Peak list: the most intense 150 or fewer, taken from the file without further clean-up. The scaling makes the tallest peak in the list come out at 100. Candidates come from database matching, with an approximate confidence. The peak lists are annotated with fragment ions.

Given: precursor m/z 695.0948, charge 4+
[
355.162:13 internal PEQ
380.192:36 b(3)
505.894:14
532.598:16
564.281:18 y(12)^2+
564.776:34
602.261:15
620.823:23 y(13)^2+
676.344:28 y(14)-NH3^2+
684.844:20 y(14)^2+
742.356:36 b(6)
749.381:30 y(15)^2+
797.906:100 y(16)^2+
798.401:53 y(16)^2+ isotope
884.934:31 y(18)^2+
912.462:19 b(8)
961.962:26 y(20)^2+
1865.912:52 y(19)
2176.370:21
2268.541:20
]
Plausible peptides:
- IEHYAQLGPSSPEQLAAGAEEGGGPRR (confidence 90%)
PTMs: none | Chemical formula: C118H185N37O41 | Share of listed intensity explained: 80% | Specificity: one end was not made by the enzyme | Residues the ladder does not order: I1-H3, Y4-Q6, A16-R27

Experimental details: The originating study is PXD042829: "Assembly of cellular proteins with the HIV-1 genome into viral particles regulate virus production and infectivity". Sample: Homo sapiens. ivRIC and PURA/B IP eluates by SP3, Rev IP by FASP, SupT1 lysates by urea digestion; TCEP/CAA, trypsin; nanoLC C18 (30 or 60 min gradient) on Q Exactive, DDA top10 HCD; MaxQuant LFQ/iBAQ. Conditions of this sample: strain: Jurkat Flp-In T-REx; material: GFP-trap immunoprecipitate from cell lysate. enzyme=trypsin. Source instrument: Q Exactive. Processing: isotope clusters collapsed and converted to charge 1; other peaks left as measured.